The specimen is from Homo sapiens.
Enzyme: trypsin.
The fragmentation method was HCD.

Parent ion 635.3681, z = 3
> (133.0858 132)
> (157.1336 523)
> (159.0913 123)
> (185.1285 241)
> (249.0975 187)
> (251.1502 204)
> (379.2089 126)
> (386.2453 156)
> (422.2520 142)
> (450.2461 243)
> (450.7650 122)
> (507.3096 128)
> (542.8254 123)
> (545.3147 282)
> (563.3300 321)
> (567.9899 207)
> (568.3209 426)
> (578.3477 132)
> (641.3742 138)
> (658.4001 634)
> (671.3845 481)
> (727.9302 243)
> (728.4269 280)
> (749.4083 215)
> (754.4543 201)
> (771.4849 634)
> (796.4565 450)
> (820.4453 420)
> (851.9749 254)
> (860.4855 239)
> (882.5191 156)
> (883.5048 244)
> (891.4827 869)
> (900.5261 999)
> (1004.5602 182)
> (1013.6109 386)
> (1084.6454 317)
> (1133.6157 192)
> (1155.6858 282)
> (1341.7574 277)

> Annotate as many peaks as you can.
ion	m/z
y4	545.3147
y5	658.4001
y6	771.4849
y6++	386.2453
y7	900.5261
y7++	450.7650
y8	1013.6109
y8++	507.3096
y9	1084.6454
y9++	542.8254
y10	1155.6858
y10++	578.3477
y11	1341.7574
y11++	671.3845
y12++	727.9302
y13++	796.4565
y14++	860.4855
b2	185.1285
b4	450.2461
b5	563.3300
b6	749.4083
b7	820.4453
b8	891.4827
b9	1004.5602
b10	1133.6157
y5-NH3	641.3742
y6-NH3	754.4543
y7-H2O	882.5191
y7-NH3	883.5048
y14-NH3++	851.9749
a2	157.1336
a4	422.2520
internal-HL	251.1502
internal-IQH	379.2089
imm(W)	159.0913
y12++ 13C	728.4269

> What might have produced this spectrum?
AIQHLWAAIEIIRNQK
Confidence: 0.99
Other possibilities: n/a

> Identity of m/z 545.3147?
The ion y4 accounts for m/z 545.3147: the last 4 residues (RNQK), charge 1+.

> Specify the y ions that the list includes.
y4, y5, y6, y7, y8, y9, y10, y11, y12, y13 and y14.

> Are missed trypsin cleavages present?
Missed cleavage count: 1; located after R13.

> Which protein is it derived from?
Zinc finger MYND domain-containing protein 11 (ZMYND11, Q15326), residues 14 to 29.